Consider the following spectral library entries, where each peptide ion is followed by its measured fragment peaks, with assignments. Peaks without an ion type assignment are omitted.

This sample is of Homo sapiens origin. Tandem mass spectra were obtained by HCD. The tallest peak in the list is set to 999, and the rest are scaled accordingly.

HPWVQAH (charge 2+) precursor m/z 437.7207
<peaks>
picco 110.0718: 999 imm. H
picco 138.0663: 36 y1-H2O
picco 156.0771: 709 y1
picco 159.0919: 30 imm. W
picco 209.1031: 29 y2-H2O
picco 227.1142: 196 y2
picco 228.1351: 15 int. VQ
picco 235.1197: 372 b2
picco 256.1448: 100 int. PW-CO
picco 258.1599: 19 int. WV-CO
picco 284.1397: 169 int. PW
picco 286.1545: 29 int. WV
picco 299.1706: 26 int. VQA
picco 337.1620: 65 y3-H2O
picco 338.1451: 69 y3-NH3
picco 355.1726: 99 y3
picco 369.1905: 390 y6^2+
picco 383.2086: 75 int. PWV
picco 403.1864: 138 b3-H2O
picco 414.2134: 47 int. WVQ
picco 428.7145: 486 precursor-H2O^2+
picco 454.2417: 193 y4
picco 485.2492: 40 int. WVQA
picco 502.2581: 33 b4-H2O
picco 511.2666: 74 int. PWVQ
picco 520.2688: 28 b4
picco 582.3052: 110 int. PWVQA
picco 623.3002: 19 y5-NH3
picco 630.3151: 96 b5-H2O
picco 640.3214: 190 y5
picco 648.3268: 26 b5
picco 701.3525: 178 b6-H2O
picco 719.3630: 105 b6
picco 737.3738: 282 y6
</peaks>
Posterior probability: 0.99

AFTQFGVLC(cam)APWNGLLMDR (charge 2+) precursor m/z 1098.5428
<peaks>
picco 175.1192: 105 y1
picco 219.1136: 144 b2
picco 534.2732: 139 y4
picco 1101.5571: 893 y9
picco 1172.5857: 552 y10
picco 1332.6105: 828 y11
picco 1445.7061: 999 y12
picco 1601.7931: 369 y14
picco 1748.8630: 394 y15
</peaks>
Posterior probability: 0.99

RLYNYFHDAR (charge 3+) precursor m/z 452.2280
<peaks>
picco 110.0718: 337 imm. H
picco 112.0878: 25 imm. R-NH3
picco 120.0813: 691 imm. F
picco 136.0760: 842 imm. Y
picco 157.1089: 37 y1-H2O
picco 158.0930: 41 y1-NH3
picco 175.1195: 134 y1
picco 229.1294: 27 y2-NH3
picco 242.1992: 18 a2
picco 246.1566: 963 y2
picco 249.6251: 468 y4^2+
picco 253.0934: 106 int. HD
picco 257.1399: 18 int. FH-CO
picco 270.1927: 78 b2
picco 274.1533: 19 b4^2+
picco 278.1144: 21 int. YN
picco 285.1355: 44 int. FH
picco 323.1594: 131 y5^2+
picco 344.1566: 33 y3-NH3
picco 361.1837: 416 y3
picco 400.1611: 19 int. FHD
picco 404.6913: 24 y6^2+
picco 405.2611: 40 a3
picco 433.2568: 197 b3
picco 446.5518: 130 precursor-NH3^3+
picco 446.8858: 139 precursor-NH3^3+ isotope
picco 481.2176: 48 y4-NH3
picco 498.2432: 947 y4
picco 530.2718: 61 b4-NH3
picco 546.7531: 26 b8-NH3^2+
picco 547.3004: 999 b4
picco 555.2630: 97 b8^2+
picco 599.7885: 24 y9^2+
picco 645.3114: 316 y5
picco 682.3680: 391 a5
picco 693.3373: 53 b5-NH3
picco 710.3627: 613 b5
picco 808.3727: 46 y6
picco 829.4369: 177 a6
picco 840.4033: 28 b6-NH3
picco 857.4316: 263 b6
picco 922.4188: 19 y7
</peaks>
Posterior probability: 0.99

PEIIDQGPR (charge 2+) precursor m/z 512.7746
<peaks>
picco 175.1187: 16 y1
picco 199.1081: 345 a2
picco 227.1029: 923 b2
picco 229.1178: 13 int. ID
picco 272.1721: 28 y2
picco 283.1382: 13 int. QGP
picco 329.1940: 79 y3
picco 340.1870: 340 b3
picco 399.7294: 26 y7^2+
picco 425.2760: 23 a4
picco 440.2306: 12 y4-NH3
picco 453.2732: 45 b4
picco 457.2523: 402 y4
picco 503.7754: 97 precursor-H2O^2+
picco 568.3015: 174 b5
picco 572.2792: 352 y5
picco 685.3627: 618 y6
picco 696.3536: 15 b6
picco 798.4473: 999 y7
picco 909.4820: 49 y8-H2O
picco 927.4906: 389 y8
</peaks>
Posterior probability: 0.99

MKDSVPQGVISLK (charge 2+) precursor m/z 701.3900
<peaks>
picco 129.1029: 523 y1-H2O
picco 130.0868: 38 y1-NH3
picco 147.1136: 58 y1
picco 226.1196: 142 int. PQ
picco 244.1310: 38 int. KD
picco 260.1433: 141 b2
picco 283.1412: 29 int. PQG
picco 347.2296: 129 y3
picco 375.1713: 145 b3
picco 382.2107: 127 int. VPQG
picco 430.2317: 34 int. KDSV
picco 460.3153: 113 y4
picco 462.1990: 31 b4
picco 495.2942: 125 int. PQGVI
picco 533.2764: 101 a5
picco 543.2612: 51 b5-H2O
picco 561.2709: 152 b5
picco 616.4097: 90 y6
picco 823.5065: 48 y8-H2O
picco 841.5173: 999 y8
picco 1027.6210: 44 y10
picco 1142.6449: 173 y11
</peaks>
Posterior probability: 0.90